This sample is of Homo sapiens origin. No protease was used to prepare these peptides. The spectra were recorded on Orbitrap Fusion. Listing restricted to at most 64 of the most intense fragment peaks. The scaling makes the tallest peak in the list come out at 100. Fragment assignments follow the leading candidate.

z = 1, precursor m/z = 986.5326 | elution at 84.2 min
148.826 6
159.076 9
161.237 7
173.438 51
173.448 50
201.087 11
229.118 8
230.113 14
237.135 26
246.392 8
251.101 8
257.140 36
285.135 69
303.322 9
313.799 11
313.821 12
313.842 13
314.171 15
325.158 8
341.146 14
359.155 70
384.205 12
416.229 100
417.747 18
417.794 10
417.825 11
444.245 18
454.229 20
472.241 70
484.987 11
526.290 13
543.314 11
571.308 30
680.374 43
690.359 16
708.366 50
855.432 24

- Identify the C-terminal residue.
  Leucine or isoleucine, i.e. L/I.

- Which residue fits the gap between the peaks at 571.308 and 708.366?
  With a residue mass of 137.059, histidine (H) matches the gap of 137.058.

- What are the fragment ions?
  - y3, 416.23
- b2, 159.08
- b3, 230.11
- b4, 359.16
- b5, 472.24
- b6, 571.31
- b7, 708.37
- b8, 855.43
- b4-H2O, 341.15
- b5-H2O, 454.23
- b7-H2O, 690.36
- a5, 444.25
- a6, 543.31
- a7, 680.37
- internal AE, 201.09
- internal VH, 237.14
- internal HF-CO, 257.14
- internal HF, 285.14
- internal AEL, 314.17
- internal VHF, 384.21

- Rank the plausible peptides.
  SAAELVHFL (prob. 99%)

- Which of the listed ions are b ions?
  b2, b3, b4, b5, b6, b7 and b8.

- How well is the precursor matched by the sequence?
  Against the calculated m/z of 986.5306, the error is +2.1 ppm.

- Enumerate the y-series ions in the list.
  y3.

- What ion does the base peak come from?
  The signal at m/z 416.229 is annotated y3: the last 3 residues (HFL), charge 1+.